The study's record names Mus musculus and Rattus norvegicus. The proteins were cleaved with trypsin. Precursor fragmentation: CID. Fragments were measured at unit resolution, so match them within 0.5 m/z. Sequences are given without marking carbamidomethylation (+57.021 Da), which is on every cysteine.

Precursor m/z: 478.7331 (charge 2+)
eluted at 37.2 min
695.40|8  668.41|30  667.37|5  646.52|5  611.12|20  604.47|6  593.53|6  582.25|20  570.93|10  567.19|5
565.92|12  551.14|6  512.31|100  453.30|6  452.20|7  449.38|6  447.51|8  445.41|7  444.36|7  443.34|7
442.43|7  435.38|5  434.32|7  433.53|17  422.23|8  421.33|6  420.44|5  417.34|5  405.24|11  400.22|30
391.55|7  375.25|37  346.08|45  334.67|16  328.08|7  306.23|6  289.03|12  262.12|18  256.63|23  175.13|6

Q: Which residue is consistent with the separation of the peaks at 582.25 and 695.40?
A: The peaks are 113.15 apart, matching leucine or isoleucine (L/I) with residue mass 113.08.

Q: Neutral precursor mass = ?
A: 955.452 Da; that is (m/z − 1.00728) times 2.

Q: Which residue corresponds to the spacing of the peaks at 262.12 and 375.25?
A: It works out to 113.13, which fits leucine or isoleucine (L/I) (residue mass 113.08).

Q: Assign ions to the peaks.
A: {"175.13": "y1 +R", "262.12": "y2 +S", "375.25": "y3 +I", "512.31": "y4 +H", "256.63": "y4²⁺", "306.23": "y5²⁺ +V", "668.41": "y6 +G", "334.67": "y6²⁺", "400.22": "y7²⁺ +M", "289.03": "b2 +[+27.9949]-EM", "346.08": "b3 +G", "582.25": "b5 +VH", "695.40": "b6 +I", "328.08": "b3-H2O", "667.37": "a6"}

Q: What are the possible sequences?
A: [+27.9949]-EMGVHISR, probable

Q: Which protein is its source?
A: Arf-GAP with SH3 domain, ANK repeat and PH domain-containing protein 1 (Asap1, Q9QWY8, Mus musculus), residues 498 to 505 (shared; other genes: 2).

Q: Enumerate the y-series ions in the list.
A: y1, y2, y3, y4, y5, y6 and y7.

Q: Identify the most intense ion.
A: The peak at m/z 512.31 belongs to y4, i.e. the last 4 residues (HISR), charge 1+.